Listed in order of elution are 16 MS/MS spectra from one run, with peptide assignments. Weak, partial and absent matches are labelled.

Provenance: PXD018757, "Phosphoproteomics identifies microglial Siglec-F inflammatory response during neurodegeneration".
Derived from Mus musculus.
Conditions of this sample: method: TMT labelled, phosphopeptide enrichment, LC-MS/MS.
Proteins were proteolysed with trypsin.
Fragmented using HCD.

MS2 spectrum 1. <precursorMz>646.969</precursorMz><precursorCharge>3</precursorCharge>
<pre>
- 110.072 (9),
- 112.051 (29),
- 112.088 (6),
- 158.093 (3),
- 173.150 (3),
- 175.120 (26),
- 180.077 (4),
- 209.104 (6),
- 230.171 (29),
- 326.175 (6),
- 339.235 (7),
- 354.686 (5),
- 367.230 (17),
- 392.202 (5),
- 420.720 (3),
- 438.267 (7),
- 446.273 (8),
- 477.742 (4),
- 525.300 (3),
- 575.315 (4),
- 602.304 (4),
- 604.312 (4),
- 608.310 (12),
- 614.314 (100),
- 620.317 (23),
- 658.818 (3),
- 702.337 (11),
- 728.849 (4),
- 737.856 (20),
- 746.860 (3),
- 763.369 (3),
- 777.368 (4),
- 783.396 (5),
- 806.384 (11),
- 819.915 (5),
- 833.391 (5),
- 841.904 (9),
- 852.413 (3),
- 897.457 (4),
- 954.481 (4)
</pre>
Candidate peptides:
#1 [TMT6plex]-HASGSGGSGGGS[Phospho]REGTLR [toss-up, 45%]
#2 [TMT6plex]-HASGSGGS[Phospho]GGGSREGTLR [long shot, 35%]
#3 [TMT6plex]-HASGS[Phospho]GGSGGGSREGTLR [long shot, 10%]
Positional isomers that this scan does not fully resolve.
Matched peaks for the leading candidate: 110.07 = Imm-H, 112.09 = Imm-R-NH3, 158.09 = y1-NH3, 175.12 = y1, 230.17 = intact tag, 326.18 = b5-H2O++, 339.24 = a1, 354.69 = b6-H2O++, 367.23 = b1, 392.20 = b7++, 438.27 = b2, 446.27 = y4, 525.30 = b3, 575.32 = y5, 614.31 = precursor-H3PO4+++, 658.82 = y15-H3PO4++, 702.34 = y16-H3PO4++, 737.86 = y17-H3PO4++, 777.37 = b16-H3PO4++, 783.40 = b7, 852.41 = b8-H2O

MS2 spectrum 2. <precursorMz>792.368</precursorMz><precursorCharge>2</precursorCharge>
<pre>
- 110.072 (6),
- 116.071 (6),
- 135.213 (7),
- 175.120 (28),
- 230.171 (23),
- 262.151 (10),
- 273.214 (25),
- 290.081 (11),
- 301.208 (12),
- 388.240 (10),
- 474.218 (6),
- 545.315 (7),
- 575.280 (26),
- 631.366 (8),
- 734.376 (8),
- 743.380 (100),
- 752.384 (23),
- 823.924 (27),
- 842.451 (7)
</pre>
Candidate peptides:
#1 [TMT6plex]-ASVSGPNS[Phospho]PSESR [very likely, 95%]
Bonds covered: 7 of 12
Matched peaks: 175.12 = y1, 230.17 = intact tag, 262.15 = y2, 273.21 = a1, 301.21 = b1, 388.24 = b2, 575.28 = y5, 631.37 = b5, 743.38 = precursor-H3PO4++, 842.45 = b7

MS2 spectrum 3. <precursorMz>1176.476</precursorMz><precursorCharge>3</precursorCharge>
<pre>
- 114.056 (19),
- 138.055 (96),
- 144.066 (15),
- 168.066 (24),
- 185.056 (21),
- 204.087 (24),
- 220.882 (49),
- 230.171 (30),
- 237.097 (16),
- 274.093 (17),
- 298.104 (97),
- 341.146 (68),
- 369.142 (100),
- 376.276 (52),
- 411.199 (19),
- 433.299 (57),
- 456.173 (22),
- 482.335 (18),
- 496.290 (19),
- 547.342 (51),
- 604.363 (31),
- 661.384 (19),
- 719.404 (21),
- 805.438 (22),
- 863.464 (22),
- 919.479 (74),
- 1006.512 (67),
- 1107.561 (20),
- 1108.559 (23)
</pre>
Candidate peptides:
#1 [Acetyl]-ADS[Phospho]ASESDTDAAGGGPAAM[Oxidation]QSSC[Carbamidomethyl]SATSGGSGGGGGGK[TMT6plex] [toss-up, 55%]
#2 [Acetyl]-ADSASESDT[Phospho]DAAGGGPAAM[Oxidation]QSSC[Carbamidomethyl]SATSGGSGGGGGGK[TMT6plex] [long shot, 5%]
#3 [Acetyl]-ADSASES[Phospho]DTDAAGGGPAAM[Oxidation]QSSC[Carbamidomethyl]SATSGGSGGGGGGK[TMT6plex] [long shot, 5%]
#4 [Acetyl]-ADSASESDTDAAGGGPAAM[Oxidation]QSS[Phospho]C[Carbamidomethyl]SATSGGSGGGGGGK[TMT6plex] [long shot, 5%]
Positional isomers that this scan does not fully resolve.
Matched peaks for the leading candidate: 114.06 = b1, 230.17 = intact tag, 298.10 = b3-H3PO4, 369.14 = b4-H3PO4, 376.28 = y1, 433.30 = y2, 456.17 = b5-H3PO4, 547.34 = y4, 604.36 = y5, 661.38 = y6, 805.44 = y8, 919.48 = y10, 1006.51 = y11, 1107.56 = y12, 1108.56 = y12 iso1

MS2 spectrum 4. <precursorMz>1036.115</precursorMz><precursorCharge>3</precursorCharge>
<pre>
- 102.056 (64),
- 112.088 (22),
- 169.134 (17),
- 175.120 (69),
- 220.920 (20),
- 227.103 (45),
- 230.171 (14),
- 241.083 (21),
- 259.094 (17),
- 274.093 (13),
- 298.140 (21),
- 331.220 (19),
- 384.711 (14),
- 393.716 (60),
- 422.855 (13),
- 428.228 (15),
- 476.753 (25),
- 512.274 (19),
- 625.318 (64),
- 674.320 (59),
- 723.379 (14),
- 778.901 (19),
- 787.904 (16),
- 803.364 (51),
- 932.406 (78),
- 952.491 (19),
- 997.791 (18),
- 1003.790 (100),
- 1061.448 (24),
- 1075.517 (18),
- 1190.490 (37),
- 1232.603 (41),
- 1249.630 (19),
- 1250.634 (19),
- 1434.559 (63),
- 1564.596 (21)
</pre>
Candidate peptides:
#1 [TMT6plex]-GEEEEEEEEDEPVPEAPS[Phospho]PTQERR [very likely, 90%]
#2 [TMT6plex]-GEEEEEEEEDEPVPEAPSPT[Phospho]QERR [long shot, 5%]
Positional isomers that this scan does not fully resolve.
Bonds covered: 9 of 23
Matched peaks for the leading candidate: 102.06 = Imm-E, 112.09 = Imm-R-NH3, 175.12 = y1, 227.10 = internal EP, 230.17 = intact tag, 241.08 = internal EE-H2O, 259.09 = internal EE, 298.14 = internal PEA, 331.22 = y2, 384.71 = y6-H2O++, 393.72 = y6++, 428.23 = y7-H3PO4++, 476.75 = y8-H3PO4++, 512.27 = y9-H3PO4++, 625.32 = y11-H3PO4++, 674.32 = b4, 723.38 = y13-H3PO4++, 787.90 = y14-H3PO4++, 803.36 = b5, 932.41 = b6, 952.49 = y8-H3PO4, 1061.45 = b7, 1190.49 = b8, 1249.63 = y11-H3PO4, 1250.63 = y11-H3PO4 iso1, 1434.56 = b10

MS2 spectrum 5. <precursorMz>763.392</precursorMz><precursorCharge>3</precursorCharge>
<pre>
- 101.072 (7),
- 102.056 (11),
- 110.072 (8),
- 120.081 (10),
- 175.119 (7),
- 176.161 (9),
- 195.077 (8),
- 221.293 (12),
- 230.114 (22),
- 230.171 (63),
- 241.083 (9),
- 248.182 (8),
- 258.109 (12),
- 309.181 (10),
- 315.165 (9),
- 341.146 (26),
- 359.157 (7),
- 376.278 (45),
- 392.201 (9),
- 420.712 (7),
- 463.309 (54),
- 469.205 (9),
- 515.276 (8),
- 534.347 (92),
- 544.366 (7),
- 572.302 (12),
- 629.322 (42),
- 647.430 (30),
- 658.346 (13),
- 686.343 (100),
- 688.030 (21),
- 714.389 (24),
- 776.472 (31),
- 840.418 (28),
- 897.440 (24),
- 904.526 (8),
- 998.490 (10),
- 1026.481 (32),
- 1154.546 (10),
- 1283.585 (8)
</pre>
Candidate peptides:
#1 [TMT6plex]-GGGGGGGGPGGEQETQELASK[TMT6plex] [near certain, 99%]
Bonds covered: 15 of 20
Matched peaks: 101.07 = Imm-Q, 102.06 = Imm-E, 230.11 = internal TQ, 230.17 = intact tag, 258.11 = internal EQ, 341.15 = internal PGGE, 359.16 = internal QET, 376.28 = y1, 463.31 = y2, 469.21 = internal PGGEQ, 515.28 = b5, 534.35 = y3, 572.30 = b6, 629.32 = b7, 647.43 = y4, 658.35 = a8, 686.34 = b8, 776.47 = y5, 840.42 = b10, 897.44 = b11, 904.53 = y6, 998.49 = a12, 1026.48 = b12, 1154.55 = b13, 1283.59 = b14

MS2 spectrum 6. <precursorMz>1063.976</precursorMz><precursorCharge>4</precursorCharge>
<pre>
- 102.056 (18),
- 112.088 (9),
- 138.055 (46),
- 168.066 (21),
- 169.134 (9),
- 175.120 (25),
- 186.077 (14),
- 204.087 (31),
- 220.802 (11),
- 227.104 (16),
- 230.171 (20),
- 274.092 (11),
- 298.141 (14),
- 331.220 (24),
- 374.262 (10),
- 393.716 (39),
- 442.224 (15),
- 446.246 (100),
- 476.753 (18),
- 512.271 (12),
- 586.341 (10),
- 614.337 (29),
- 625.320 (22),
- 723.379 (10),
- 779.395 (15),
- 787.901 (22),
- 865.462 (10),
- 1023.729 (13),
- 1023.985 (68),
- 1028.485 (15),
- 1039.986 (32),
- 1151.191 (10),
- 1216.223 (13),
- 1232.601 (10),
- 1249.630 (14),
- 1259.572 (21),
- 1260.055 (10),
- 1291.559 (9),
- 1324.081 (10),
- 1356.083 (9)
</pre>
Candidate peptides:
#1 [TMT6plex]-TDPAPM[Oxidation]APPPRGEEEEEEEEDEPVPEAPS[Phospho]PTQERR [very likely, 90%]
Bonds covered: 6 of 34
Matched peaks: 102.06 = Imm-E, 112.09 = Imm-R-NH3, 175.12 = y1, 227.10 = internal EP, 230.17 = intact tag, 298.14 = internal PEA, 331.22 = b1, 393.72 = y6++, 446.25 = b2, 476.75 = y8-H3PO4++, 512.27 = y9-H3PO4++, 586.34 = a4, 614.34 = b4, 625.32 = y11-H3PO4++, 723.38 = y13-H3PO4++, 787.90 = y14-H3PO4++, 865.46 = b7-CH4SO, 1039.99 = b17++, 1249.63 = y11-H3PO4

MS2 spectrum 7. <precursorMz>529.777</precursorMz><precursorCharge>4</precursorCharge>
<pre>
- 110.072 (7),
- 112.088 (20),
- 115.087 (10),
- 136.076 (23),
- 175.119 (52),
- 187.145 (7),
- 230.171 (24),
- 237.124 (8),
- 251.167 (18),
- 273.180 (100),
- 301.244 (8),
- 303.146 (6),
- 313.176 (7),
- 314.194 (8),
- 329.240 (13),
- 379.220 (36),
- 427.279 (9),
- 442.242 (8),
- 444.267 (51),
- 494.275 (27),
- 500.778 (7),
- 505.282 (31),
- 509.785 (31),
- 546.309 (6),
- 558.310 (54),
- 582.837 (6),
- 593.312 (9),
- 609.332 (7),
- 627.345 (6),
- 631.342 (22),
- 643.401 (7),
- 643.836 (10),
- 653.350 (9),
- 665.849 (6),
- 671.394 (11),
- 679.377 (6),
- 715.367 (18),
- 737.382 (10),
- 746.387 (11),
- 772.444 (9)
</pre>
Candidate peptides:
#1 [TMT6plex]-VDNLTYRTS[Phospho]PDTLRR [very likely, 90%]
#2 [TMT6plex]-VDNLTYRT[Phospho]SPDTLRR [long shot, 5%]
Positional isomers that this scan does not fully resolve.
Bonds covered: 9 of 14
Matched peaks for the leading candidate: 112.09 = Imm-R-NH3, 136.08 = Imm-Y, 175.12 = y1, 230.17 = intact tag, 273.18 = y4++, 301.24 = a1, 314.19 = y2-NH3, 329.24 = b1, 379.22 = y6++, 427.28 = y3-NH3, 444.27 = b2, 505.28 = precursor-H3PO4++++, 546.31 = b7++, 558.31 = b3, 631.34 = b9-H3PO4++, 643.40 = a4, 671.39 = b4, 737.38 = b11-H3PO4++, 772.44 = b5

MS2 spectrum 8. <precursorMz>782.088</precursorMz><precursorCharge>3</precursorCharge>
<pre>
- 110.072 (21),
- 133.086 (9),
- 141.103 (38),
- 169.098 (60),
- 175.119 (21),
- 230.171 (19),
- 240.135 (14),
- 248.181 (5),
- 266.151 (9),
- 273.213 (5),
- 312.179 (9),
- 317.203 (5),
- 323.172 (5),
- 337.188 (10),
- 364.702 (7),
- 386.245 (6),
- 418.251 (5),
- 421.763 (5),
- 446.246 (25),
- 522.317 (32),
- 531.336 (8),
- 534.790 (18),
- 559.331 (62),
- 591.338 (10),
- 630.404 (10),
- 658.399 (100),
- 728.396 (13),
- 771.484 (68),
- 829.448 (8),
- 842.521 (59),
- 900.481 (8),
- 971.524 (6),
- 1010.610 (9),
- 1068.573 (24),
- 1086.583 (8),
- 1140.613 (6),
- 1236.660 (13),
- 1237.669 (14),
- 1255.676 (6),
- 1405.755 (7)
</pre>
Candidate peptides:
#1 [TMT6plex]-SELVLAPAPAPAATHS[Phospho]PLHR [near certain, 99%]
Bonds covered: 10 of 19
Matched peaks: 110.07 = Imm-H, 141.10 = internal AP-CO, 169.10 = internal AP, 175.12 = y1, 230.17 = intact tag, 240.14 = internal APA, 266.15 = internal PAP, 312.18 = y2, 317.20 = b1, 337.19 = internal APAP, 364.70 = y6-H3PO4++, 418.25 = a2, 446.25 = b2, 522.32 = y4, 531.34 = a3, 534.79 = y10-H3PO4++, 559.33 = b3, 591.34 = y5-H3PO4, 630.40 = a4, 658.40 = b4, 728.40 = y6-H3PO4, 771.48 = b5, 829.45 = y7-H3PO4, 842.52 = b6, 900.48 = y8-H3PO4, 971.52 = y9-H3PO4, 1010.61 = b8, 1068.57 = y10-H3PO4, 1236.66 = y12-H3PO4, 1237.67 = y12-H3PO4 iso1

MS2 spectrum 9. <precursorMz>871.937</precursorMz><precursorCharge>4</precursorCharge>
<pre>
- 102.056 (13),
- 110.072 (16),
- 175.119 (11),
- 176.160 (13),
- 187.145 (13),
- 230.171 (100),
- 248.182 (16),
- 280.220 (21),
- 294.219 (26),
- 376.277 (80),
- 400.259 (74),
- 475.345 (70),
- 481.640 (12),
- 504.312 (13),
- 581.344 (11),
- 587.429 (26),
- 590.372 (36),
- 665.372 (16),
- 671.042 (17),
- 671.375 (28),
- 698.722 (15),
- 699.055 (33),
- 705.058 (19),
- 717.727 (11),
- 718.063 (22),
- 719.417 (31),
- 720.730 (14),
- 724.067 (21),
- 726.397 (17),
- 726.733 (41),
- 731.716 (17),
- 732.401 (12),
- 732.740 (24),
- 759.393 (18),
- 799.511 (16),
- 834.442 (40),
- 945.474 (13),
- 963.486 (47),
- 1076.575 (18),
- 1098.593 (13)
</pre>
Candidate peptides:
#1 [TMT6plex]-K[TMT6plex]PDGVK[TMT6plex]ES[Phospho]TES[Phospho]SNTTIEDEDVK[TMT6plex] [long shot, 10%]
#2 [TMT6plex]-K[TMT6plex]PDGVK[TMT6plex]ESTES[Phospho]S[Phospho]NTTIEDEDVK[TMT6plex] [long shot, 10%]
#3 [TMT6plex]-K[TMT6plex]PDGVK[TMT6plex]ES[Phospho]TESS[Phospho]NTTIEDEDVK[TMT6plex] [long shot, 10%]
#4 [TMT6plex]-K[TMT6plex]PDGVK[TMT6plex]ES[Phospho]T[Phospho]ESSNTTIEDEDVK[TMT6plex] [long shot, 10%]
Positional isomers that this scan does not fully resolve.
Matched peaks for the leading candidate: 102.06 = Imm-E, 230.17 = intact tag, 294.22 = b1++, 376.28 = y1, 400.26 = b3++, 475.35 = y2, 587.43 = b1, 590.37 = y3, 719.42 = y4, 799.51 = b3, 834.44 = y5, 945.47 = y6-H2O, 963.49 = y6, 1076.58 = y7

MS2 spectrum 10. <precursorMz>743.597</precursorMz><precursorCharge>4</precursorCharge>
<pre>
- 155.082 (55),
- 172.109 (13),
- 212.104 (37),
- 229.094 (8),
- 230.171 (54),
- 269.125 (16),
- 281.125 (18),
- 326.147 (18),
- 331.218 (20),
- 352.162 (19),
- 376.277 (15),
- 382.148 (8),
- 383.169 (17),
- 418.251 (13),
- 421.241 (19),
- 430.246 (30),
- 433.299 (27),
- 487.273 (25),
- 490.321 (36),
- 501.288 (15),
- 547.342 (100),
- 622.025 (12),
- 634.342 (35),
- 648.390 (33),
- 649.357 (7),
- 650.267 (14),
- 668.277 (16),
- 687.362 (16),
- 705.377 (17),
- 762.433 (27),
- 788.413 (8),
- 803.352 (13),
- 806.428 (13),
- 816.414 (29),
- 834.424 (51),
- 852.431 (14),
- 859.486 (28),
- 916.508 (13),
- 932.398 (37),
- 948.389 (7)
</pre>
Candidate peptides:
#1 [TMT6plex]-TSS[Phospho]FAEPGGGGGGGGGGPGGSASGPGGTGGGK[TMT6plex] [very likely, 85%]
#2 [TMT6plex]-TS[Phospho]SFAEPGGGGGGGGGGPGGSASGPGGTGGGK[TMT6plex] [long shot, 5%]
Positional isomers that this scan does not fully resolve.
Bonds covered: 12 of 31
Matched peaks for the leading candidate: 155.08 = internal PG, 212.10 = internal PGG, 229.09 = internal GGGG, 230.17 = intact tag, 269.13 = internal PGGG, 326.15 = internal PGGGG, 331.22 = b1, 376.28 = y1, 383.17 = internal PGGGGG, 418.25 = b2, 421.24 = y8-H2O++, 430.25 = y8++, 433.30 = y2, 487.27 = b3-H3PO4, 490.32 = y3, 547.34 = y4, 634.34 = b4-H3PO4, 648.39 = y5, 705.38 = b5-H3PO4, 762.43 = y7, 803.35 = b5, 834.42 = b6-H3PO4, 859.49 = y8, 916.51 = y9, 932.40 = b6

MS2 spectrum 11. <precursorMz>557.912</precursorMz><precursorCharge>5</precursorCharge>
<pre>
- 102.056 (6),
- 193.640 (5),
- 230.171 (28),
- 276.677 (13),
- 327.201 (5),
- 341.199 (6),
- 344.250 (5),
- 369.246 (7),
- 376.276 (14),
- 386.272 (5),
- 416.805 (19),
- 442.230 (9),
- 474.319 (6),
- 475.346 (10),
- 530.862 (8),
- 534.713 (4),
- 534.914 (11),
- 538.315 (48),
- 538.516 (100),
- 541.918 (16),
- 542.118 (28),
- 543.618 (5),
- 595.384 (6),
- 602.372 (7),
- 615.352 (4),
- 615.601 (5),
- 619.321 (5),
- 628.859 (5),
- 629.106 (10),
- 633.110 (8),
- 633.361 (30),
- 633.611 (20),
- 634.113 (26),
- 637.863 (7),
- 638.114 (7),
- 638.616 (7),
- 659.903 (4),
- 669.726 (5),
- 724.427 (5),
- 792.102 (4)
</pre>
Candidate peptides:
#1 [TMT6plex]-RPS[Phospho]ESDK[TMT6plex]EEELDK[TMT6plex]VK[TMT6plex] [near certain, 98%]
Bonds covered: 11 of 14
Matched peaks: 102.06 = Imm-E, 193.64 = b1++, 230.17 = intact tag, 276.68 = b3-H3PO4++, 341.20 = b4-H3PO4++, 376.28 = y1, 386.27 = b1, 416.81 = y3++, 442.23 = b6-H3PO4++, 474.32 = y4++, 475.35 = y2, 530.86 = y5++, 538.32 = precursor-H3PO4^5, 538.52 = precursor-H3PO4^5 iso1, 595.38 = y6++, 602.37 = y9+++, 659.90 = y7++, 669.73 = y11+++, 724.43 = y8++

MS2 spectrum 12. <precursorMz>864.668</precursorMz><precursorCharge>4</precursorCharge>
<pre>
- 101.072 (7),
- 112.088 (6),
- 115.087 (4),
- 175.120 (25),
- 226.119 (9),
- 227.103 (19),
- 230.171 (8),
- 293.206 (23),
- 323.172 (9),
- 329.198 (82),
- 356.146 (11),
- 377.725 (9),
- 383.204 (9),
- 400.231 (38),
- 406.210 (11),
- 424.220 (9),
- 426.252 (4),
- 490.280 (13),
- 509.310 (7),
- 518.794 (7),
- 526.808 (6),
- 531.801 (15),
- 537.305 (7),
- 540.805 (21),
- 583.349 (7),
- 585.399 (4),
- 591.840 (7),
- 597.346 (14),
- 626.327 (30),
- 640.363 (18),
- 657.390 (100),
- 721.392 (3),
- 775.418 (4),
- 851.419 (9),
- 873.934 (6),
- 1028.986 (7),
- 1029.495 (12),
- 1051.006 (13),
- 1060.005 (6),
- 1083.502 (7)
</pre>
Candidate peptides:
#1 [TMT6plex]-RVGDPPQTLPEEPM[Oxidation]EVQGAERTS[Phospho]PEPQR [likely, 75%]
#2 [TMT6plex]-RVGDPPQTLPEEPM[Oxidation]EVQGAERT[Phospho]SPEPQR [long shot, 10%]
Positional isomers that this scan does not fully resolve.
Matched peaks for the leading candidate: 101.07 = Imm-Q, 112.09 = Imm-R-NH3, 175.12 = y1, 226.12 = internal PQ, 227.10 = internal PE, 230.17 = intact tag, 323.17 = internal PPQ, 329.20 = b4++, 356.15 = internal PEE, 377.73 = b5++, 383.20 = y3-NH3, 400.23 = y3, 424.22 = internal PPQT, 426.25 = b6++, 490.28 = b7++, 531.80 = b8-H2O++, 537.31 = internal PPQTL, 540.81 = b8++, 597.35 = b9++, 626.33 = y5, 640.36 = b4-NH3, 657.39 = b4

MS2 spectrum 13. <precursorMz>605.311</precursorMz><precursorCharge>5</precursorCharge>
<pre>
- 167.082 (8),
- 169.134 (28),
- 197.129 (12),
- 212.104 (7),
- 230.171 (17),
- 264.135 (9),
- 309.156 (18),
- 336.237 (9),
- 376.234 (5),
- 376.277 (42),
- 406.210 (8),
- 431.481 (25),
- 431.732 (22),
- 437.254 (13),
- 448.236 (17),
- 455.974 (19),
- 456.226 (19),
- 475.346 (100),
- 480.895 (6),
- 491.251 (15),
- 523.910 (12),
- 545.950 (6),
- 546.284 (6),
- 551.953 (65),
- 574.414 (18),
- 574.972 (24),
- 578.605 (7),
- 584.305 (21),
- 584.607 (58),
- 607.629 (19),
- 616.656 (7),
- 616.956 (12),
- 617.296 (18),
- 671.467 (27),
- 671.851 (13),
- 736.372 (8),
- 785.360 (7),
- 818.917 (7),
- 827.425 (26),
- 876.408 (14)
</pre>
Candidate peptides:
#1 [TMT6plex]-TGIRTDS[Phospho]REDEIS[Phospho]PPPPNPVVK[TMT6plex] [likely, 80%]
#2 [TMT6plex]-T[Phospho]GIRTDSREDEIS[Phospho]PPPPNPVVK[TMT6plex] [long shot, 5%]
Positional isomers that this scan does not fully resolve.
Matched peaks for the leading candidate: 230.17 = intact tag, 309.16 = internal PPN, 336.24 = y4++, 376.28 = y1, 406.21 = internal PPPN, 437.25 = b6++, 475.35 = y2, 480.90 = b10+++, 523.91 = b11+++, 574.41 = y3, 671.47 = y4, 671.85 = b10-H3PO4++, 736.37 = b11-H3PO4++, 785.36 = b11++, 876.41 = b13-H3PO4++

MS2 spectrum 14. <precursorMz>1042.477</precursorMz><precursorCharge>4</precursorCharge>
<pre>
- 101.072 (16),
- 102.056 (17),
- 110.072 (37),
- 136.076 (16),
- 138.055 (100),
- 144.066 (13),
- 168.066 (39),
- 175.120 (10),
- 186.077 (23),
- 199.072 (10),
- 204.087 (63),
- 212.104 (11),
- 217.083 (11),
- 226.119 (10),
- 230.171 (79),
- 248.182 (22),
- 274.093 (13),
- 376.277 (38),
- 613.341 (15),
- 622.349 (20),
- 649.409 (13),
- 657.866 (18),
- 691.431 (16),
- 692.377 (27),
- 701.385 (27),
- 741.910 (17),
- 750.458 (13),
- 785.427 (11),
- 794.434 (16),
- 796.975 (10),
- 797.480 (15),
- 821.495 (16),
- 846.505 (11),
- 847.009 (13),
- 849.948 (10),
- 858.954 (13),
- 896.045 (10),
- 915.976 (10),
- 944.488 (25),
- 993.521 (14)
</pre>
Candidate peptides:
#1 [TMT6plex]-NRLTVEEATASVSEGGGLQGISM[Oxidation]K[TMT6plex]DS[Phospho]DEEDEEDD [long shot, 25%]
#2 [TMT6plex]-NRLTVEEATASVSEGGGLQGIS[Phospho]M[Oxidation]K[TMT6plex]DSDEEDEEDD [long shot, 25%]
Positional isomers that this scan does not fully resolve.
Matched peaks for the leading candidate: 101.07 = Imm-Q, 102.06 = Imm-E, 230.17 = intact tag, 613.34 = b9-H2O++, 622.35 = b9++, 657.87 = b10++, 692.38 = b11-H2O++, 701.39 = b11++, 741.91 = b12-H2O++, 785.43 = b13-H2O++, 794.43 = b13++, 849.95 = b14-H2O++, 858.95 = b14++, 915.98 = b16++, 944.49 = b17++

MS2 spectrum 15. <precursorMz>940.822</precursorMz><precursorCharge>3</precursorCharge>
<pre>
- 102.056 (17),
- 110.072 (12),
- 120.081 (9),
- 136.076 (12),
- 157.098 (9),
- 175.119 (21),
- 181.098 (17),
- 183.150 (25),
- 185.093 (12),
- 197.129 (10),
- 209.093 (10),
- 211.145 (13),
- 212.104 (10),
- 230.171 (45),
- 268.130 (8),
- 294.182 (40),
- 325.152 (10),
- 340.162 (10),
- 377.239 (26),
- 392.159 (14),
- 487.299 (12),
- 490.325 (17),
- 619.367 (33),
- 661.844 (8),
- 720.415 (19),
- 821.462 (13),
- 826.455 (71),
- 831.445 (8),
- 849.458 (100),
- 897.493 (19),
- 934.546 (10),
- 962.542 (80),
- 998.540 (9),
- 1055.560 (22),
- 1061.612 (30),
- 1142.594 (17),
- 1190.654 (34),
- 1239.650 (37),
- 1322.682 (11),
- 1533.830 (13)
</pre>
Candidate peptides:
#1 [TMT6plex]-FLETELVEPLT[Phospho]PSGTAPNQAQLR [near certain, 99%]
Bonds covered: 16 of 22
Matched peaks: 102.06 = Imm-E, 120.08 = Imm-F, 157.10 = internal PS-CO, 175.12 = y1, 183.15 = internal PL-CO, 185.09 = internal PS, 211.15 = internal PL, 212.10 = internal PN, 230.17 = intact tag, 340.16 = internal PNQ, 377.24 = b1, 392.16 = internal PLT[Phospho], 487.30 = y4, 490.33 = b2, 619.37 = b3, 661.84 = y13-H3PO4++, 720.42 = b4, 821.46 = a5, 826.46 = y7, 831.45 = b5-H2O, 849.46 = b5, 897.49 = y8, 934.55 = a6, 962.54 = b6, 998.54 = y9, 1055.56 = y10, 1061.61 = b7, 1142.59 = y11, 1190.65 = b8, 1239.65 = y12, 1322.68 = y13-H3PO4

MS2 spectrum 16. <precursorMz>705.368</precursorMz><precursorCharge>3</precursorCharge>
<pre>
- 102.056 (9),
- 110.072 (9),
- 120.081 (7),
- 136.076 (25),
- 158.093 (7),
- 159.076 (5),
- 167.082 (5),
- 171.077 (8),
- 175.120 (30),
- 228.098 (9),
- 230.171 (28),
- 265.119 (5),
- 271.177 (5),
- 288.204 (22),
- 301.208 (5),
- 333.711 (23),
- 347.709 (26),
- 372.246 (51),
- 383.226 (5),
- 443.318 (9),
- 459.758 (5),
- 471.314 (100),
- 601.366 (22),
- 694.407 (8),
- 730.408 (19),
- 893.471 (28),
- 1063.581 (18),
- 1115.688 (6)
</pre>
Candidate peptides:
#1 [TMT6plex]-AAVPS[Phospho]GASTGIYEALELR [very likely, 95%]
Bonds covered: 9 of 17
Matched peaks: 102.06 = Imm-E, 136.08 = Imm-Y, 158.09 = y1-NH3, 159.08 = internal AS, 175.12 = y1, 230.17 = intact tag, 271.18 = y2-NH3, 288.20 = y2, 301.21 = b1, 372.25 = b2, 443.32 = a3, 471.31 = b3, 601.37 = y5, 694.41 = b6-H3PO4, 730.41 = y6, 893.47 = y7, 1063.58 = y9